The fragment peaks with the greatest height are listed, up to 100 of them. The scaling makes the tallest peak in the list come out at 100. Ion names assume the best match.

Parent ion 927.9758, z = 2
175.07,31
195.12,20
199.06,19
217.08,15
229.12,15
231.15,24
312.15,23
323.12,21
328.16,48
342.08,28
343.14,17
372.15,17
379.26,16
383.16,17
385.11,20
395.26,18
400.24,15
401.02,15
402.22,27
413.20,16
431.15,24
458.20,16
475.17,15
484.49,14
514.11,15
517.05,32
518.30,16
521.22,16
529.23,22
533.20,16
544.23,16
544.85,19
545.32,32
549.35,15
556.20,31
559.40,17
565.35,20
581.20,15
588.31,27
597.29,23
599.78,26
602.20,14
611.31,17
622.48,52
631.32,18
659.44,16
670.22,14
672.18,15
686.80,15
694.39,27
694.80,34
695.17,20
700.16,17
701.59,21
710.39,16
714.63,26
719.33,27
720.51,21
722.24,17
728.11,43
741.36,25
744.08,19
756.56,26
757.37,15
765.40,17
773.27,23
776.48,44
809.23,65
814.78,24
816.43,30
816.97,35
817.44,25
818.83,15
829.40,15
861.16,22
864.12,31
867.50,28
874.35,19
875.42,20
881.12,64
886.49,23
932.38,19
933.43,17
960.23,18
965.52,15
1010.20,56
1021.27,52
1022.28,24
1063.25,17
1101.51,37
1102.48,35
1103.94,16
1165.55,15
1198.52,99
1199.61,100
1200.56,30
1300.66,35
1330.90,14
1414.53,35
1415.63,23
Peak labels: 175.07 [y1]; 402.22 [y3]; 517.05 [y4]; 588.31 [y5]; 816.43 [y7]; 1101.51 [y10]; 1198.52 [y11]; 599.78 [y11 2+]; 1414.53 [y13]; 328.16 [b3]; 556.20 [b5]; 385.11 [y3-NH3]; 413.20 [a4]; 1415.63 [y13 13C]
Top candidate: VDLIDTPGLDEVADQVR - 99%
Formula: C79H131N21O30
Theoretical neutral mass: 1853.9371 Da
Precursor mass error: -0.0 ppm
Intensity explained: 19%
Precursor neutral mass: 1853.937 Da

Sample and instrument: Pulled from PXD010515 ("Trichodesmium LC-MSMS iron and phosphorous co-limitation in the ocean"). The sample under study is from Trichodesmium erythraeum IMS101. Experimental condition: strain: IMS101. Enzyme: trypsin. Instrument used: Orbitrap Fusion. Fragment tolerance: 0.5 m/z.